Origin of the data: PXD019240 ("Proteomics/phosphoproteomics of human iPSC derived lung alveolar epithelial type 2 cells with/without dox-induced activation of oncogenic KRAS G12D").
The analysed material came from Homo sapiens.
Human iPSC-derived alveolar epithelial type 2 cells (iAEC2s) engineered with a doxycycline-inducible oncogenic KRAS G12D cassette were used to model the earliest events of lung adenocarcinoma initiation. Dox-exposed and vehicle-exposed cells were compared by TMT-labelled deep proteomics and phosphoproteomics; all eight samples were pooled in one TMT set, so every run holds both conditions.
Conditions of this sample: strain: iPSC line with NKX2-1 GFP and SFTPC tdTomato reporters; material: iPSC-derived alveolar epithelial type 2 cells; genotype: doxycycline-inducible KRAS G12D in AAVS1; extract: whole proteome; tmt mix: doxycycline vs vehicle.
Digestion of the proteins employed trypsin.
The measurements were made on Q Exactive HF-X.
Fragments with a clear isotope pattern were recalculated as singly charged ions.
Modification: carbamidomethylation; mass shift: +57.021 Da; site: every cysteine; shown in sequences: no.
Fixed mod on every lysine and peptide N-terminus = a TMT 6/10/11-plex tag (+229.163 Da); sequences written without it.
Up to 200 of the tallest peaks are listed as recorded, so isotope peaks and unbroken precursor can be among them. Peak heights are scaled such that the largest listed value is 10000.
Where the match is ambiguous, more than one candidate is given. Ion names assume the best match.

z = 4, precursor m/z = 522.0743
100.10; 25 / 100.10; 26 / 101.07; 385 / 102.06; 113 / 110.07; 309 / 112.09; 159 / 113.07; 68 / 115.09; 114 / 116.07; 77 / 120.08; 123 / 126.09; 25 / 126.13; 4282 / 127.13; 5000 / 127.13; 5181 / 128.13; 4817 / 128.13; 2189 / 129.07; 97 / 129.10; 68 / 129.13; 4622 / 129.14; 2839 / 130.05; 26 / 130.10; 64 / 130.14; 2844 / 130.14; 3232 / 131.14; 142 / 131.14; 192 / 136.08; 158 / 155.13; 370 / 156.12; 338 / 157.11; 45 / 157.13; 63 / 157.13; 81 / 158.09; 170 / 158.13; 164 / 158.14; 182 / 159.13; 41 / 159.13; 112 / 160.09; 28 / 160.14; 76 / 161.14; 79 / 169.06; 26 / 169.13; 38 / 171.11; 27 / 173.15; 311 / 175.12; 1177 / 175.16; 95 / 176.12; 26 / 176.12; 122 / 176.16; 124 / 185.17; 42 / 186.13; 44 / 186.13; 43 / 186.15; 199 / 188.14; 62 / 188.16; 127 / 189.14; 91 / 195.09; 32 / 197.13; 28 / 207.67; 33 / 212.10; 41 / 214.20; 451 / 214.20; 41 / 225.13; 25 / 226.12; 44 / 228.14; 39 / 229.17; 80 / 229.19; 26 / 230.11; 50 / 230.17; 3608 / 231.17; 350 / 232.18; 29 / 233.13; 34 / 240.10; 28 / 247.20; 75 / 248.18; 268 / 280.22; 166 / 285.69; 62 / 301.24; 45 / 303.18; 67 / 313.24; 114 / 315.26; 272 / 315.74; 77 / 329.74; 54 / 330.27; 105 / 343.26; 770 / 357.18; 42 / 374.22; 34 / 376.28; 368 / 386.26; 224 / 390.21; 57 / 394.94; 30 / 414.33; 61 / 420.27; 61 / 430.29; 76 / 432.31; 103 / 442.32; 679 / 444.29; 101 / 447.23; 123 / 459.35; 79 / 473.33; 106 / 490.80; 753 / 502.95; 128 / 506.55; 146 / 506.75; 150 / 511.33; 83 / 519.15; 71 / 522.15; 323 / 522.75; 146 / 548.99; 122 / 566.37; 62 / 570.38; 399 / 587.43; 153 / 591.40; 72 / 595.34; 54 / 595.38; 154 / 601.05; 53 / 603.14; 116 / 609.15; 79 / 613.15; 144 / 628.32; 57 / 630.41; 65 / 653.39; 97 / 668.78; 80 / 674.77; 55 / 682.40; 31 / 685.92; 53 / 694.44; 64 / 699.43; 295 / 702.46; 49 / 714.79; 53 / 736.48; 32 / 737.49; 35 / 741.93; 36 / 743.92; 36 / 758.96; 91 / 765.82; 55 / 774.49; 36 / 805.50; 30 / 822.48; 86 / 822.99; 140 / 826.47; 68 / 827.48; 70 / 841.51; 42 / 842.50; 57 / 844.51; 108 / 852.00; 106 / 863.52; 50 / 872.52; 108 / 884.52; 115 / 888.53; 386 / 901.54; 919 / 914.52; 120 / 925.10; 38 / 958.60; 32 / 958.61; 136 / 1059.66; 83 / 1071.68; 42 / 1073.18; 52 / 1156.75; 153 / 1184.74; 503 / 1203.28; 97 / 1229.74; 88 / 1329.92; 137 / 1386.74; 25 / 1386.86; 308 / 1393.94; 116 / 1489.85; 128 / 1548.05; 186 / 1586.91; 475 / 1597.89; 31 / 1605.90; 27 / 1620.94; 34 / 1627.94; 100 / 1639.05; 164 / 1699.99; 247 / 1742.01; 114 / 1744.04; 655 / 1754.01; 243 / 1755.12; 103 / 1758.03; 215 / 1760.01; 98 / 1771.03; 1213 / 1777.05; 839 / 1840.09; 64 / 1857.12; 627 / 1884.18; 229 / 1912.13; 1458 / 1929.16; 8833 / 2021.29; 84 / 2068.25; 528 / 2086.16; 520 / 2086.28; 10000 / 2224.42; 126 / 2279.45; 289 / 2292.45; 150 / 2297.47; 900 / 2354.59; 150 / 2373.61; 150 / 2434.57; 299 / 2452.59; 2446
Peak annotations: 101.07 [imm. Q]; 102.06 [imm. E]; 112.09 [imm. R-NH3]; 126.13 [tag reporter]; 127.13 [tag reporter]; 127.13 [tag reporter]; 128.13 [tag reporter]; 128.13 [tag reporter]; 129.13 [tag reporter]; 129.14 [tag reporter]; 130.14 [tag reporter]; 130.14 [tag reporter]; 131.14 [tag reporter]; 131.14 [tag reporter]; 157.11 [y1-H2O]; 158.09 [y1-NH3]; 175.12 [y1]; 176.12 [y1 iso1]; 230.17 [whole tag]; 231.17 [whole tag iso1]; 232.18 [whole tag iso2]; 303.18 [y2]; 315.26 [a1]; 343.26 [b1]; 390.21 [y3]; 414.33 [a2]; 420.27 [y7^3]; 442.32 [b2]; 447.23 [y4]; 570.38 [b3]; 682.40 [b4-NH3]; 699.43 [b4]; 822.48 [y10^2]; 822.99 [y10^2 iso1]; 827.48 [b5]; 884.52 [y6-NH3]; 901.54 [y6]; 1156.75 [a6]; 1184.74 [b6]; 1386.86 [y8]; 1639.05 [b8]
Top candidate: LVQEQKPKGSQR (90%)
Formula: C83[13C]12H164N23[15N]3O25
Calculated monoisotopic mass: 2084.2675 Da
Intensity explained: 51%
Cleavages seen: 10 of 11
Protein: Sister chromatid cohesion protein PDS5 homolog B (PDS5B, Q9NTI5)
Residues: 1237-1248
Taxon: Homo sapiens
Precursor neutral mass: 2084.268 Da
Order taken from the database: P7-K8